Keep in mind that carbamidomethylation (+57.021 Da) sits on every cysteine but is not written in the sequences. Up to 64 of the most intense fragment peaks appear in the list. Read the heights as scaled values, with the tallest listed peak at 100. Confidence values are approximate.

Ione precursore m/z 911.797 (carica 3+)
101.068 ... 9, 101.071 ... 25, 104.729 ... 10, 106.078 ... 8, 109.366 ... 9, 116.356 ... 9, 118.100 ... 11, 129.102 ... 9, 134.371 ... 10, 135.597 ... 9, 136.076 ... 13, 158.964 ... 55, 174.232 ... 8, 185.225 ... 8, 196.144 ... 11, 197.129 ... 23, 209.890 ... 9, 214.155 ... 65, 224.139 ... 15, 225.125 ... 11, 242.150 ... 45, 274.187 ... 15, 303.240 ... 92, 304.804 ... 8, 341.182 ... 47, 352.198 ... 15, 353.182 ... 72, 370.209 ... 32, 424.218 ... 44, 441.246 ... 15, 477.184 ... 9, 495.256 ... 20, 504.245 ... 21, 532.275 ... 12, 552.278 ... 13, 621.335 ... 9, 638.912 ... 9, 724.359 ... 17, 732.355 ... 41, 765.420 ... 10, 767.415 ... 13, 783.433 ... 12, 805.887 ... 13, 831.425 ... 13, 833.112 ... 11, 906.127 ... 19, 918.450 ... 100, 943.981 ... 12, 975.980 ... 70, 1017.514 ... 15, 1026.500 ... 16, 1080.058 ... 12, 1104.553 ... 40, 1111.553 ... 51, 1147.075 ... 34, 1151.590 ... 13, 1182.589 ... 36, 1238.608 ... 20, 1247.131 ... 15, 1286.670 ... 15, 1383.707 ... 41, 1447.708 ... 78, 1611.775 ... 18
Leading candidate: QIQAAGLTPDKYPVM[Oxidation]SVSVAEEEVR, secure
Calculated monoisotopic mass: 2732.3691 Da | Taxon: Synechocystis sp. | Neutral mass: 2732.369 Da
Marked peaks:
mz,ion
274.187,y2
532.275,y4
732.355,y6
831.425,y7
918.450,y8
1017.514,y9
1104.553,y10
1447.708,y13
724.359,y13²⁺
805.887,y14²⁺
975.980,y17²⁺
1026.500,y18²⁺
1111.553,y20²⁺
1147.075,y21²⁺
1182.589,y22²⁺
242.150,b2
370.209,b3
441.246,b4
783.433,b8
1286.670,b12
1383.707,y13-CH4SO
943.981,y17-CH4SO²⁺
224.139,b2-H2O
225.125,b2-NH3
352.198,b3-H2O
353.182,b3-NH3
424.218,b4-NH3
495.256,b5-NH3
552.278,b6-NH3
765.420,b8-H2O
101.071,a1
214.155,a2
906.127,p-NH3³⁺
197.129,int. PV
341.182,int. PDK
504.245,int. PDKY
136.076,Y immonium

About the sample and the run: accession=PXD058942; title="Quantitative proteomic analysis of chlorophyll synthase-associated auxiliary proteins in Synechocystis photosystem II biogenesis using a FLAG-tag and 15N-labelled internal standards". Sample from Synechocystis sp. PCC 6803. Experimental condition: strain: FLAG-ChlG/ΔchlG/ΔhliC; genotype: FLAG-tagged ChlG, chlG deletion, hliC knockout; material: thylakoid membranes; treatment: high light (300 µmol photons m-2 s-1); time: 2 h high light; medium: BG11; extract: anti-FLAG pulldown of FLAG-ChlG complexes. The proteins underwent trypsin digestion. Tandem mass spectra were obtained on Q Exactive HF.